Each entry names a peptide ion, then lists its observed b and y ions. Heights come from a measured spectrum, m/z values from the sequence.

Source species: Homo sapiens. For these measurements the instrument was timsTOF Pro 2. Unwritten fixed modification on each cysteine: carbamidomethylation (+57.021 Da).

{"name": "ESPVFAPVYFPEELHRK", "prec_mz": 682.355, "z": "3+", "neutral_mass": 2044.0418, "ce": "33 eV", "peakList": [[406.225,81,"y(6)(2+)"],[440.273,24,"y(3)"],[454.751,94,"y(7)(2+)"],[528.285,57,"y(8)(2+)"],[553.357,12,"y(4)"],[609.817,77,"y(9)(2+)"],[631.309,25,"b(6)"],[659.351,11,"y(10)(2+)"],[682.399,59,"y(5)"],[707.878,80,"y(11)(2+)"],[743.396,90,"y(12)(2+)"],[811.442,43,"y(6)"],[816.930,26,"y(13)(2+)"],[871.925,70,"b(15)(2+)"],[908.495,100,"y(7)"],[949.975,31,"b(16)(2+)"],[990.493,51,"b(9)"],[1055.563,12,"y(8)"],[1218.627,12,"y(9)"],[1317.695,70,"y(10)"],[1414.748,11,"y(11)"],[1485.785,32,"y(12)"]]}

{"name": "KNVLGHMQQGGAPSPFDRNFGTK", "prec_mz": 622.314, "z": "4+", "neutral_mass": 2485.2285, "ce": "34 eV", "peakList": [[248.160,17,"y(2)"],[305.182,64,"y(3)"],[325.193,49,"b(6)(2+)"],[342.214,42,"b(3)"],[390.713,63,"b(7)(2+)"],[419.214,47,"y(7)(2+)"],[541.275,92,"y(9)(2+)"],[584.791,64,"y(10)(2+)"],[611.311,13,"b(12)(2+)"],[633.317,100,"y(11)(2+)"],[649.378,81,"b(6)"],[668.836,86,"y(12)(2+)"],[722.394,41,"y(6)"],[725.857,59,"y(14)(2+)"],[751.880,31,"b(15)(2+)"],[780.419,13,"b(7)"],[789.887,69,"y(15)(2+)"],[837.421,15,"y(7)"],[984.490,15,"y(8)"],[1016.476,32,"y(19)(2+)"],[1081.542,76,"y(9)"],[1168.575,17,"y(10)"],[1265.627,28,"y(11)"],[1393.686,74,"y(13)"],[1450.707,32,"y(14)"]]}

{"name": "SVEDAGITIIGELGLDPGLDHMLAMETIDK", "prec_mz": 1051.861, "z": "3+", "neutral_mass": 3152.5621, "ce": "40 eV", "peakList": [[262.140,60,"y(2)"],[316.150,100,"b(3)"],[431.177,28,"b(4)"],[502.214,26,"b(5)"],[672.320,42,"b(7)"],[1051.516,80,"y(9)"],[1134.566,25,"y(21)(2+)"],[1188.575,14,"y(10)"],[1241.632,48,"y(23)(2+)"],[1298.684,47,"b(13)"],[1362.203,65,"y(26)(2+)"]]}

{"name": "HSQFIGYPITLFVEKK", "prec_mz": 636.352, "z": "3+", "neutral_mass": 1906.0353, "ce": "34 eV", "peakList": [[353.157,84,"b(3)"],[500.225,95,"b(4)"],[650.387,95,"y(5)"],[670.331,55,"b(6)"],[833.394,89,"b(7)"],[864.519,80,"y(7)"],[885.495,52,"y(15)(2+)"],[977.603,86,"y(8)"],[1074.656,100,"y(9)"]]}

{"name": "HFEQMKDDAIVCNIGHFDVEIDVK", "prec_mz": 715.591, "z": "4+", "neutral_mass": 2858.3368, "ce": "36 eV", "peakList": [[246.181,13,"y(2)"],[285.135,65,"b(2)"],[414.177,32,"b(3)"],[458.703,37,"b(7)(2+)"],[474.292,71,"y(4)"],[516.216,80,"b(8)(2+)"],[542.236,29,"b(4)"],[551.735,13,"b(9)(2+)"],[579.793,57,"y(10)(2+)"],[603.335,64,"y(5)"],[608.277,100,"b(10)(2+)"],[657.811,60,"b(11)(2+)"],[673.276,17,"b(5)"],[693.357,57,"y(12)(2+)"],[702.403,95,"y(6)"],[773.372,61,"y(13)(2+)"],[817.430,57,"y(7)"],[822.906,91,"y(14)(2+)"],[879.448,99,"y(15)(2+)"],[916.398,15,"b(7)"],[964.499,55,"y(8)"],[1031.425,32,"b(8)"],[1079.478,55,"b(18)(2+)"],[1101.557,32,"y(9)"],[1158.579,33,"y(10)"],[1159.561,13,"y(20)(2+)"],[1193.533,28,"b(20)(2+)"],[1215.546,47,"b(10)"],[1385.706,44,"y(12)"],[1474.645,64,"b(12)"]]}

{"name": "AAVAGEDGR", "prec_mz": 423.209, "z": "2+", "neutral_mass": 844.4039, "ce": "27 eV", "peakList": [[232.140,10,"y(2)"],[347.167,19,"y(3)"],[476.210,93,"y(4)"],[533.231,100,"y(5)"],[604.269,81,"y(6)"],[703.337,38,"y(7)"]]}

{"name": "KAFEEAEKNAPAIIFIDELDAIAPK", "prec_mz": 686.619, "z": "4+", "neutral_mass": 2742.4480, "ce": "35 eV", "peakList": [[315.203,54,"y(3)"],[428.287,17,"y(4)"],[476.250,9,"b(4)"],[499.324,21,"y(5)"],[524.259,17,"b(9)(2+)"],[559.777,94,"b(10)(2+)"],[605.293,34,"b(5)"],[608.304,24,"b(11)(2+)"],[614.351,94,"y(6)"],[616.332,49,"y(11)(2+)"],[643.822,72,"b(12)(2+)"],[676.330,39,"b(6)"],[700.364,87,"b(13)(2+)"],[727.435,69,"y(7)"],[756.906,8,"b(14)(2+)"],[805.373,11,"b(7)"],[830.441,57,"b(15)(2+)"],[856.477,54,"y(8)"],[933.468,40,"b(8)"],[944.496,100,"b(17)(2+)"],[971.504,57,"y(9)"],[1084.589,21,"y(10)"],[1118.548,28,"b(10)"],[1231.657,54,"y(11)"],[1272.665,51,"y(23)(2+)"],[1399.722,9,"b(13)"]]}

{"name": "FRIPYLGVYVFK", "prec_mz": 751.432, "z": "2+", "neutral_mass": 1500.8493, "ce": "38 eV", "peakList": [[294.181,12,"y(2)"],[304.177,59,"b(2)"],[393.250,30,"y(3)"],[556.313,53,"y(4)"],[677.377,28,"b(5)"],[712.403,57,"y(6)"],[825.487,13,"y(7)"],[847.482,84,"b(7)"],[946.551,39,"b(8)"],[1109.614,47,"b(9)"],[1208.683,100,"b(10)"],[1355.751,60,"b(11)"]]}

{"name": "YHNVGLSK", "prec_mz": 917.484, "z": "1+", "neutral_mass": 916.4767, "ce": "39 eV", "peakList": [[404.250,100,"y(4)"],[415.172,54,"b(3)"],[503.319,68,"y(5)"],[514.241,16,"b(4)"],[571.262,85,"b(5)"],[617.362,88,"y(6)"],[684.346,38,"b(6)"],[771.378,39,"b(7)"]]}

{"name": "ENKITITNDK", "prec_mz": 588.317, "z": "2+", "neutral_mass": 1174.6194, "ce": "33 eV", "peakList": [[244.093,9,"b(2)"],[262.140,42,"y(2)"],[372.188,7,"b(3)"],[376.183,65,"y(3)"],[477.230,77,"y(4)"],[485.272,45,"b(4)"],[590.314,68,"y(5)"],[691.362,100,"y(6)"],[699.404,22,"b(6)"],[804.446,44,"y(7)"],[914.494,51,"b(8)"],[932.541,35,"y(8)"],[1029.521,17,"b(9)"],[1046.584,7,"y(9)"]]}

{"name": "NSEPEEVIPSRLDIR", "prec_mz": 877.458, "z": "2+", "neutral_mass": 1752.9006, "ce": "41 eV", "peakList": [[288.203,100,"y(2)"],[856.500,52,"y(7)"],[898.415,10,"b(8)"],[1197.695,47,"y(10)"],[1351.685,65,"b(12)"],[1423.790,9,"y(12)"],[1466.712,30,"b(13)"]]}

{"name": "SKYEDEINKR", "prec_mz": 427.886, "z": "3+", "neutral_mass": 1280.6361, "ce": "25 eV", "peakList": [[216.134,9,"b(2)"],[303.214,27,"y(2)"],[330.195,9,"y(5)(2+)"],[387.709,12,"y(6)(2+)"],[417.257,89,"y(3)"],[452.230,100,"y(7)(2+)"],[490.222,10,"b(8)(2+)"],[508.240,34,"b(4)"],[530.341,66,"y(4)"],[533.762,72,"y(8)(2+)"],[623.267,42,"b(5)"],[659.383,39,"y(5)"],[774.410,67,"y(6)"],[865.394,19,"b(7)"],[903.453,12,"y(7)"]]}

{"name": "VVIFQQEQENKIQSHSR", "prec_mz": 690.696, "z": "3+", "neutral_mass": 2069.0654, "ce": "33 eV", "peakList": [[199.144,81,"b(2)"],[312.228,27,"b(3)"],[486.242,13,"y(4)"],[587.355,13,"b(5)"],[614.300,84,"y(5)"],[678.337,91,"y(11)(2+)"],[727.385,12,"y(6)"],[742.366,67,"y(12)(2+)"],[806.395,92,"y(13)(2+)"],[879.930,18,"y(14)(2+)"],[936.472,100,"y(15)(2+)"],[972.515,29,"b(8)"],[1098.565,56,"y(9)"],[1226.624,55,"y(10)"],[1355.666,31,"y(11)"]]}

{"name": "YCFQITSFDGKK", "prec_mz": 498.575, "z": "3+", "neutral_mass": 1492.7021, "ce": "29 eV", "peakList": [[324.101,100,"b(2)"],[332.229,36,"y(3)"],[447.256,63,"y(4)"],[471.170,7,"b(3)"],[594.325,56,"y(5)"],[599.228,26,"b(4)"],[674.306,16,"b(11)(2+)"],[681.357,43,"y(6)"],[712.312,36,"b(5)"],[782.404,17,"y(7)"],[895.488,36,"y(8)"],[1023.547,20,"y(9)"]]}